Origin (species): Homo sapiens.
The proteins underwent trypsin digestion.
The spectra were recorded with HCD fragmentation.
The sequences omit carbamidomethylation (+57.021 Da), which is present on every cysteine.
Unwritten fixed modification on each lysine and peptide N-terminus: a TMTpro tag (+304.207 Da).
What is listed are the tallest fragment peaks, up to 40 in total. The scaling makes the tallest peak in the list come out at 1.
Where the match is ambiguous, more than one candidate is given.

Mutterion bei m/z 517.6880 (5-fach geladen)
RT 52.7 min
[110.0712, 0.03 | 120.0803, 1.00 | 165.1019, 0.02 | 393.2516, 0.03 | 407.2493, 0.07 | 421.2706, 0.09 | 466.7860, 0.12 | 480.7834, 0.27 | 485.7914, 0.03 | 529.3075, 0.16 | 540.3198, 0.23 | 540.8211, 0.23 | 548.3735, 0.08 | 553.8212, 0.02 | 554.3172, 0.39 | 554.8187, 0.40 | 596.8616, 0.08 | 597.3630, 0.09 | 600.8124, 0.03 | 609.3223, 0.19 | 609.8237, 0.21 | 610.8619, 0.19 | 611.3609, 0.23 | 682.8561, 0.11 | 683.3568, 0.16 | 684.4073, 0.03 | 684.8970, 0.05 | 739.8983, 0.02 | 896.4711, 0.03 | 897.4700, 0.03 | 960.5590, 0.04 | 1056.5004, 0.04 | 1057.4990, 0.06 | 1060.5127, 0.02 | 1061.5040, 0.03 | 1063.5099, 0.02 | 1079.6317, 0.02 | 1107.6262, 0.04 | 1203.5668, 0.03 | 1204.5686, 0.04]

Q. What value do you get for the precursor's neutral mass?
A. 2583.404 Da = 5 × (m/z − 1.00728).

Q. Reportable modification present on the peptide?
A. The answer is no.

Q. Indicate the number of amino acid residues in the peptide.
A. It contains 16 residues.

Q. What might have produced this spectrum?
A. RPPSAFFLFCSEHRPK - 99%

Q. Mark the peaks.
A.
  110.0712 immonium H
  120.0803 immonium F
  407.2493 b5++
  421.2706 y4++
  480.7834 b6++
  485.7914 y5++
  529.3075 y6++
  548.3735 y2
  554.3172 b7++
  554.8187 b7++ isotope
  600.8124 y7-NH3++
  609.3223 y7++
  609.8237 y7++ isotope
  610.8619 b8++
  611.3609 b8++ isotope
  682.8561 y8++
  683.3568 y8++ isotope
  960.5590 b6
  1079.6317 a7
  1107.6262 b7